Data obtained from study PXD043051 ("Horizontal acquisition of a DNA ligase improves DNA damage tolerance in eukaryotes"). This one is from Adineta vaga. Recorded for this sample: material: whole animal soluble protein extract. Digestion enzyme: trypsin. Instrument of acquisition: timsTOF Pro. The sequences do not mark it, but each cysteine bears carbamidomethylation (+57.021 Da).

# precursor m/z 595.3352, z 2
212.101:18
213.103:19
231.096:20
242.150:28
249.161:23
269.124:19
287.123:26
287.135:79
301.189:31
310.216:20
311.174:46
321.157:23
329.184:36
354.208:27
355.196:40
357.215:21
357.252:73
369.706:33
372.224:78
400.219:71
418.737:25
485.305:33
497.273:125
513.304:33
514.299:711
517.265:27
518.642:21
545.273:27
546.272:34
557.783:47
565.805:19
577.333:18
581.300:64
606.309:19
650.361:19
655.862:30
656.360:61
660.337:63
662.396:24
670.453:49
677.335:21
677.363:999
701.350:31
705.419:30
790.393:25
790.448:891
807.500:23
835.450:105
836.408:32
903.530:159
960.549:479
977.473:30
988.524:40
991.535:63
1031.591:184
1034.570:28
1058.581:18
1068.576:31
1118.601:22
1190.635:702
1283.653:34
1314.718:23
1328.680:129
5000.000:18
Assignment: ASAGLLYPLER
Probability: 0.99
Modifications: none
Calculated mass: 1188.6503 Da
Precursor error: +4.7 ppm
Share of listed intensity explained: 64%
Cleavages seen: 6 of 10
Neutral mass: 1188.656 Da
Fragment assignments:
212.101: b3-H2O
242.150: internal AGL
269.124: b4-H2O
287.135: b4
329.184: internal SAGL
372.224: a5
400.219: b5
485.305: a6
497.273: y4-NH3
513.304: b6
514.299: y4
660.337: y5-NH3
677.363: y5
790.448: y6
903.530: y7
960.549: y8
1031.591: y9